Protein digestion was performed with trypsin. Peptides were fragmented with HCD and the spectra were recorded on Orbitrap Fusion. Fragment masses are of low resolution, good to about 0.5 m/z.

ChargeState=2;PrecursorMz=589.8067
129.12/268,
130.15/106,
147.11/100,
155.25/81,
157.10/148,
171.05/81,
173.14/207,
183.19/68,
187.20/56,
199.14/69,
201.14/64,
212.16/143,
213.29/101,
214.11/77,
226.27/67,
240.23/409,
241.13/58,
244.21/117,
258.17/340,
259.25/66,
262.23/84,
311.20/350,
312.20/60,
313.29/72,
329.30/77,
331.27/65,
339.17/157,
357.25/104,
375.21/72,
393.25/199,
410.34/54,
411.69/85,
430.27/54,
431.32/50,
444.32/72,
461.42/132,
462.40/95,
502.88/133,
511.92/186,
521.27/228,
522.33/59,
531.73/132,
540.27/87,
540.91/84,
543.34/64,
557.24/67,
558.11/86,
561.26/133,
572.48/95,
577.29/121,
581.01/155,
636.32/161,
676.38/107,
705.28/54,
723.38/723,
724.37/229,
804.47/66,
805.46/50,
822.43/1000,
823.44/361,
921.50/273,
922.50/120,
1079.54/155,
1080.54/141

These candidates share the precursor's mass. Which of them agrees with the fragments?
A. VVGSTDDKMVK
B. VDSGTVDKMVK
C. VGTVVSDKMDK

C, peptide VGTVVSDKMDK. Matched b and y fragment ions: 6 for A, 4 for B and 17 for C.

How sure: 0.99
Identified fragments: 129.12 a2 or y1-H2O; 147.11 y1; 157.10 b2; 240.23 b3-H2O; 244.21 y2-H2O; 258.17 b3; 262.23 y2; 329.30 a4; 339.17 b4-H2O; 357.25 b4; 375.21 y3-H2O; 393.25 y3; 411.69 y7(2+); 461.42 y8(2+); 511.92 y9(2+); 521.27 y4; 522.33 y4 13C; 540.27 y10(2+); 543.34 b6; 581.01 precursor-H2O(2+); 636.32 y5; 705.28 y6-H2O; 723.38 y6; 724.37 y6 13C; 804.47 y7-H2O; 822.43 y7; 823.44 y7 13C; 921.50 y8; 922.50 y8 13C; 1079.54 y10